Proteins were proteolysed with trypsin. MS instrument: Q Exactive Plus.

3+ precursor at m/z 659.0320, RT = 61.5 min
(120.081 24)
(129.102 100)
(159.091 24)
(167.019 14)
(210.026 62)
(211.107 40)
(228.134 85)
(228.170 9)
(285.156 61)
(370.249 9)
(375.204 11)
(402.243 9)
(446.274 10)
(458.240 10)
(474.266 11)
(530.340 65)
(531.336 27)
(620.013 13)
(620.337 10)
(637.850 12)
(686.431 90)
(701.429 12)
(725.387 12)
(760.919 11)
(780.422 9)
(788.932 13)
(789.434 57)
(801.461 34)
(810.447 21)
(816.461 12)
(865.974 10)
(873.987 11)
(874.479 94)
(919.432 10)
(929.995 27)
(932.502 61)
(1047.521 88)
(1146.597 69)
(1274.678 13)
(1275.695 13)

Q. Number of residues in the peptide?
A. The peptide has 19 residues.

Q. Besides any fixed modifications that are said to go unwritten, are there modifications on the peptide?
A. Yes. Present: deamidation on N10.

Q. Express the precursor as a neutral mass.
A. In daltons, 1974.074, from (m/z − 1.00728) × 3.

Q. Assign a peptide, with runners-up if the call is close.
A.
#1 VQGLGFVKVN(+0.98)MDGVGIGRK (high, 99%)

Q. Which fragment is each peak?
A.
- 120.081: immonium F
- 129.102: y1-H2O+
- 211.107: b2-NH3+
- 228.134: b2+
- 228.170: int VK
- 285.156: b3+
- 375.204: int GLGF
- 458.240: y9-NH3++
- 530.340: y5+
- 637.850: y12++
- 686.431: y7+
- 760.919: y14++
- 780.422: y15-H2O++
- 789.434: y15++
- 801.461: y8+
- 865.974: y17-NH3++
- 874.479: y17++
- 929.995: y18-NH3++
- 932.502: y9+
- 1047.521: y10+
- 1146.597: y11+
- 1274.678: y12+